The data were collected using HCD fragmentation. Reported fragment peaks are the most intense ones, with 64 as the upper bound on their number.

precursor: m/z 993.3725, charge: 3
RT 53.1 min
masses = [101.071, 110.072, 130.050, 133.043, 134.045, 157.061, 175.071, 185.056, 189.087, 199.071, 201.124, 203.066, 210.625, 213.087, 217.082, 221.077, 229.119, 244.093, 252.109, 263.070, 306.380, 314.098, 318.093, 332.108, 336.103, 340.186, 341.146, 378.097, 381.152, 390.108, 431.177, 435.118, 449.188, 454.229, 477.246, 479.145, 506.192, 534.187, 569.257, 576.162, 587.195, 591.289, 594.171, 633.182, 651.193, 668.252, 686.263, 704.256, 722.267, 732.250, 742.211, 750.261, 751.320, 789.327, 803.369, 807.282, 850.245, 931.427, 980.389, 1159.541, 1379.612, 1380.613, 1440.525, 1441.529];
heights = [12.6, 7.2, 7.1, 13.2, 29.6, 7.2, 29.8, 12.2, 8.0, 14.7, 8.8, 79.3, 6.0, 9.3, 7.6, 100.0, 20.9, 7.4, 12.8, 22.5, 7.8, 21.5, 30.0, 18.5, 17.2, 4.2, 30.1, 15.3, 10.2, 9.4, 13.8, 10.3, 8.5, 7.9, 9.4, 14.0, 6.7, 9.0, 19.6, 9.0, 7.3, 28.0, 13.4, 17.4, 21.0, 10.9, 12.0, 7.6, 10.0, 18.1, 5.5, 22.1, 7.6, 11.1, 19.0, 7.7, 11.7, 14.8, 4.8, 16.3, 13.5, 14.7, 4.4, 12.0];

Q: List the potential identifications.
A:
* DTDM(+15.99)DGVGDQC(+57.02)DNC(+57.02)PLEHNPDQLDSD (99%)

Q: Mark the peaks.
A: 101.071 immonium Q; 110.072 immonium H; 133.043 immonium C(cam); 134.045 y1; 189.087 a2; 199.071 b2-H2O; 201.124 LD-CO internal; 203.066 y2-H2O; 213.087 PD internal; 217.082 b2; 221.077 y2; 229.119 LD internal; 244.093 DQ internal; 252.109 HN internal; 263.070 DM(+15.99) internal; 314.098 b3-H2O; 318.093 y3-H2O; 332.108 b3; 336.103 y3; 340.186 PLE internal; 341.146 PDQ internal; 378.097 DM(+15.99)D internal; 381.152 EHN internal; 390.108 C(+57.02)DN internal; 431.177 y4-H2O; 435.118 DM(+15.99)DG internal; 449.188 y4; 454.229 PDQL internal; 477.246 PLEH internal; 479.145 b4; 569.257 PDQLD internal; 576.162 b5-H2O; 587.195 b6-CH4SO; 591.289 PLEHN internal; 594.171 b5; 633.182 b6-H2O; 651.193 b6; 686.263 b7-CH4SO; 722.267 a7; 732.250 b7-H2O; 750.261 b7; 789.327 y7; 807.282 b8; 1379.612 y12; 1380.613 y12 M+1

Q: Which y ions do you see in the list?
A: y1, y2, y3, y4, y7 and y12.

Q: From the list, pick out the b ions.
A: b2, b3, b4, b5, b6, b7 and b8.